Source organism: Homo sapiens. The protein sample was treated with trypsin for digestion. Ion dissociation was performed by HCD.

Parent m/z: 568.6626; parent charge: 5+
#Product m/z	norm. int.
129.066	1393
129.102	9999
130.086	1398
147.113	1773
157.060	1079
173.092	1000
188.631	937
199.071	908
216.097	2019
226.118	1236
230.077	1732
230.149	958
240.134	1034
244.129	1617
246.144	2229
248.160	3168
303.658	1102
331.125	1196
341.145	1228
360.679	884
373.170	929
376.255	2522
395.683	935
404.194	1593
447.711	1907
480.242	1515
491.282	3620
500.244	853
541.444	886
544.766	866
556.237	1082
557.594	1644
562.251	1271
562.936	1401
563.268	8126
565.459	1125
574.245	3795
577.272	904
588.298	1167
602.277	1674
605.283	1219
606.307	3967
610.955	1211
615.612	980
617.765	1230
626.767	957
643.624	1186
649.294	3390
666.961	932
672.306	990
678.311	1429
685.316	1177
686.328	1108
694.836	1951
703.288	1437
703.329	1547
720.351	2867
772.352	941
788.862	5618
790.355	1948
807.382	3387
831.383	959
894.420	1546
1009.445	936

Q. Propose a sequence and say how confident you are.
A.
1. TNDKDEKKEDGKQAENDSSNDDKTK (prob. 0.99)

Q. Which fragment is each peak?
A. 147.113 [y1] | 248.160 [y2] | 376.255 [y3] | 188.631 [y3++] | 491.282 [y4] | 246.144 [y4++] | 606.307 [y5] | 303.658 [y5++] | 720.351 [y6] | 360.679 [y6++] | 807.382 [y7] | 404.194 [y7++] | 894.420 [y8] | 447.711 [y8++] | 1009.445 [y9] | 562.251 [y10++] | 626.767 [y11++] | 790.355 [y14++] | 216.097 [b2] | 331.125 [b3] | 574.245 [b5] | 703.288 [b6] | 831.383 [b7] | 480.242 [b8++] | 544.766 [b9++] | 602.277 [b10++] | 694.836 [b12++] | 610.955 [b16+++] | 649.294 [b17+++] | 678.311 [b18+++] | 129.102 [y1-H2O] | 130.086 [y1-NH3] | 230.149 [y2-H2O] | 588.298 [y5-H2O] | 703.329 [y6-NH3] | 395.683 [y7-NH3++] | 617.765 [y11-H2O++] | 199.071 [b2-NH3] | 556.237 [b5-H2O] | 686.328 [b12-NH3++] | 230.077 [int. ND] | 244.129 [int. DK] | 373.170 [int. KDE]